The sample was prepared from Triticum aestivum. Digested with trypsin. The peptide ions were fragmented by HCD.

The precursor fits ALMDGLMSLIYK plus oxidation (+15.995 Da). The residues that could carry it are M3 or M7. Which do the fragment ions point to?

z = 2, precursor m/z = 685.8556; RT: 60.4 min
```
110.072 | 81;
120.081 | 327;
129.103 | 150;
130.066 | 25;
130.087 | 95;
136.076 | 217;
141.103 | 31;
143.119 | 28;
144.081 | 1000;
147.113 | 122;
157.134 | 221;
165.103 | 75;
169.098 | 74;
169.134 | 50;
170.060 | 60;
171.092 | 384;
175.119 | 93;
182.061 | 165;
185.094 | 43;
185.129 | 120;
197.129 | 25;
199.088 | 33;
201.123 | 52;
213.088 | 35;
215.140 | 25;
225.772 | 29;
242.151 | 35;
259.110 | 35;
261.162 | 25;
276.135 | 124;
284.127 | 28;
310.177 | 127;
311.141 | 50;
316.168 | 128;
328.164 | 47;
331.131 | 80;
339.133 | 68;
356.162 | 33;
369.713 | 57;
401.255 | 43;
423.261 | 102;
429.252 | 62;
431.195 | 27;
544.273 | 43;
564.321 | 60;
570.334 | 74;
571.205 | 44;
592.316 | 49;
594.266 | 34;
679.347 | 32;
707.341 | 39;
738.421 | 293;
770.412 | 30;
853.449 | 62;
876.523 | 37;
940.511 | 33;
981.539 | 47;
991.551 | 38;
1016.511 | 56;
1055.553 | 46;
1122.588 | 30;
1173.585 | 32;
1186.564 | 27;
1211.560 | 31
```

b3 at 316.168, y8 at 940.511 and y9 at 1055.553 will fit M7 but will not fit M3. M7 bears the modification, and the peptide is ALMDGLM(+15.99)SLIYK.

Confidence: 99%
Ions assigned:
ion	m/z
y1-H2O	129.10
y1-NH3	130.09
immonium Y	136.08
y1	147.11
a2	157.13
b2	185.13
y2	310.18
b3	316.17
y3	423.26
b4	431.20
y6	770.41
y8-CH4SO	876.52
y8	940.51
y9-CH4SO	991.55
y9	1055.55
y10-CH4SO	1122.59
y10	1186.56